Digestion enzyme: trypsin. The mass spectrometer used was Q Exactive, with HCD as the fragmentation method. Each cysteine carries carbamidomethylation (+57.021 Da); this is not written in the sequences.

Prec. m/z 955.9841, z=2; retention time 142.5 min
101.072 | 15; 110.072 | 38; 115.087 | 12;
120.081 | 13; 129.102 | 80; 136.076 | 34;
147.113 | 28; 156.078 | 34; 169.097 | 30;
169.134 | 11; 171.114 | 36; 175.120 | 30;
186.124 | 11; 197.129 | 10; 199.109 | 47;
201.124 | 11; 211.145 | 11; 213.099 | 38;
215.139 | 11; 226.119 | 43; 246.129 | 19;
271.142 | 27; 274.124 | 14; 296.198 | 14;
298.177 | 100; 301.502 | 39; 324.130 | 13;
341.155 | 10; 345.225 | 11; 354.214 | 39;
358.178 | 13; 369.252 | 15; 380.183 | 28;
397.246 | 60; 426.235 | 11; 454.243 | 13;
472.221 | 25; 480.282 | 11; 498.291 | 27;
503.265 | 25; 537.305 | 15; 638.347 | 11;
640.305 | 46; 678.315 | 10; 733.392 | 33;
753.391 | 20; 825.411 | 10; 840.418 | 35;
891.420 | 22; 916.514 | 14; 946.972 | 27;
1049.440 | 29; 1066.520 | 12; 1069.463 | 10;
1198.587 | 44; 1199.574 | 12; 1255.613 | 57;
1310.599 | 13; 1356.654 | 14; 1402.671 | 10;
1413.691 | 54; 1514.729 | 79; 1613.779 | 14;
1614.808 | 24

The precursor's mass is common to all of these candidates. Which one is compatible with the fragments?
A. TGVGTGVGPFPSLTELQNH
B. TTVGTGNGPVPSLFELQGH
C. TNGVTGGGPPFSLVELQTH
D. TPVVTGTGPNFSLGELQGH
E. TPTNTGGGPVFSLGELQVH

The answer is D.

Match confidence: 99%
Peak annotations:
mz,ion
101.072,Q immonium
110.072,H immonium
120.081,F immonium
156.078,y1
169.134,internal PV-CO
171.114,a2
197.129,internal PV
199.109,b2
201.124,internal VT
213.099,y2
296.198,internal PVV
298.177,b3
324.130,y3-NH3
341.155,y3
369.252,a4
397.246,b4
454.243,y4
480.282,b5-H2O
498.291,b5
537.305,b6-H2O
638.347,b7-H2O
640.305,y6
753.391,y7
840.418,y8
946.972,p-H2O++
1198.587,y11
1255.613,y12
1356.654,y13
1413.691,y14
1514.729,y15
1613.779,y16